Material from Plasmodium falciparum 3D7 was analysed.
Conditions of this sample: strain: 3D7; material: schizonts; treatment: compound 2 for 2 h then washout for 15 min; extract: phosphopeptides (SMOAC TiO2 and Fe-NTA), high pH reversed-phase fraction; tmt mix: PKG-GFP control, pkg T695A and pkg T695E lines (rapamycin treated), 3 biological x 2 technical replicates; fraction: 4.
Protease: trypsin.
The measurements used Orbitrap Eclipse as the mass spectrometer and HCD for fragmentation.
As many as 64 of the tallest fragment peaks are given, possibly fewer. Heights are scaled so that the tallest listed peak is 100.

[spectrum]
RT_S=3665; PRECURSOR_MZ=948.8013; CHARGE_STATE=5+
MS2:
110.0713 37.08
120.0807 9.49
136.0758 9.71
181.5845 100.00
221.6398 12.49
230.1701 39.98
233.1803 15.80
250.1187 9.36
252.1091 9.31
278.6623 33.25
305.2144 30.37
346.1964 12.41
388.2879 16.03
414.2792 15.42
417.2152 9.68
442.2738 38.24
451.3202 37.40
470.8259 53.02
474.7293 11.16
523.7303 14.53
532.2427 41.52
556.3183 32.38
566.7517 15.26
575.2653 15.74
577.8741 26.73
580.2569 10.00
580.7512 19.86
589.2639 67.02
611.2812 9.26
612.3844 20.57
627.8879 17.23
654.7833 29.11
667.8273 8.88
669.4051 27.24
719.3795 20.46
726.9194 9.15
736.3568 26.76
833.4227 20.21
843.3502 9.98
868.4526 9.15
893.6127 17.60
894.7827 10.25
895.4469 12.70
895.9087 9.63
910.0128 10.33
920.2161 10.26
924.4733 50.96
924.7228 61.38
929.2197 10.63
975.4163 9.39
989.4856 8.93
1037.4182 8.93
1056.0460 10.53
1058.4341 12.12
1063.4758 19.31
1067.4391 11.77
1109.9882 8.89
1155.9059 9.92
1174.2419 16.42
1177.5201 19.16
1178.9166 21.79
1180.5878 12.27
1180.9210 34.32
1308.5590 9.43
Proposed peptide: (tmtpro)-HNYNDDNMFNDQHNS(ph)IHT(ph)DM(ox)EHDNS(ph)VDGK(tmtpro)K(tmtpro) (85%)
Mods: a TMTpro tag on the N-terminus, phosphorylation on S15, phosphorylation on T18, oxidation on M20, phosphorylation on S25, a TMTpro tag on K29 and a TMTpro tag on K30
Elemental formula: C169[13C]21H289N50[15N]6O75P3S2
Intensity explained: 52%
Bonds covered: 12 of 29
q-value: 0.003
Observed mass: 4738.970 Da
Peaks accounted for: {"589.2639": "b7++", "470.8259": "y3++", "532.2427": "b6++", "442.2738": "b1", "451.3202": "y1", "110.0713": "imm. H", "278.6623": "b2++", "556.3183": "b2", "305.2144": "whole tag", "654.7833": "b8++", "669.4051": "y7-H3PO4++", "577.8741": "y5++", "612.3844": "y6-H3PO4++", "719.3795": "b3", "833.4227": "b4", "580.7512": "b7-NH3++", "1063.4758": "b6", "1177.5201": "b7", "414.2792": "a1", "523.7303": "b6-NH3++", "221.6398": "b1++", "474.7293": "b5++", "580.2569": "b7-H2O++", "136.0758": "imm. Y", "417.2152": "b4++", "120.0807": "imm. F", "1308.5590": "b8", "975.4163": "b13++", "252.1091": "internal HN", "726.9194": "y8-H3PO4++"}